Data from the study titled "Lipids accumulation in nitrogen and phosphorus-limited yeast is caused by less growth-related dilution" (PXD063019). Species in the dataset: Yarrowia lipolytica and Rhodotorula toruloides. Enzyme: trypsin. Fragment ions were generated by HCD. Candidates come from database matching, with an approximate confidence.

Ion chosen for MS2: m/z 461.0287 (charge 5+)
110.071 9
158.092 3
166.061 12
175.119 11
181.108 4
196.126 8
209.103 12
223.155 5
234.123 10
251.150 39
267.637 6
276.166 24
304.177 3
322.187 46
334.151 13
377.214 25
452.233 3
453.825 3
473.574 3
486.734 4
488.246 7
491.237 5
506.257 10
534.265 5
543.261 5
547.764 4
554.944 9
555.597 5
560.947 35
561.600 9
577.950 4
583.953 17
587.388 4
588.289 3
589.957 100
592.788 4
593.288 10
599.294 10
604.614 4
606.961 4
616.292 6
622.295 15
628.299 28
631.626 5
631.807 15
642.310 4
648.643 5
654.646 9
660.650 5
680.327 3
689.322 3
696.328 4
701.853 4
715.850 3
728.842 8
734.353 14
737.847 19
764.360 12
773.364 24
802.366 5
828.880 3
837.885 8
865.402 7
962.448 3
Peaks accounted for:
175.119 → y(1) +R
276.166 → y(2) +T
377.214 → y(3) +T
506.257 → y(4) +E
865.402 → y(7) +PFD
592.788 → y(9)++ +YR
734.353 → y(11)++ +PW
589.957 → y(14)+++ +SGR
628.299 → y(15)+++ +D
660.650 → y(16)+++ +P
251.150 → b(2) +IH
322.187 → b(3) +A
534.265 → b(5) +PD
267.637 → b(5)++
560.947 → b(14)+++
599.294 → b(15)+++ +D
642.310 → b(16)+++ +E
158.092 → y(1)-NH3
488.246 → y(4)-H2O
304.177 → b(3)-H2O
631.807 → b(11)-H2O++
223.155 → a(2)
181.108 → int(HA-CO)
209.103 → int(HA)
110.071 → imm. H
Likeliest peptide: IHAPDSGRPWYRPFDETTR (confidence 99%)
Modifications: none; Molecular formula: C103H149N31O30; Error: -0.7 ppm; Intensity explained: 61%; Cleavages seen: 12 of 18; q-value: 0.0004; Precursor neutral mass: 2300.107 Da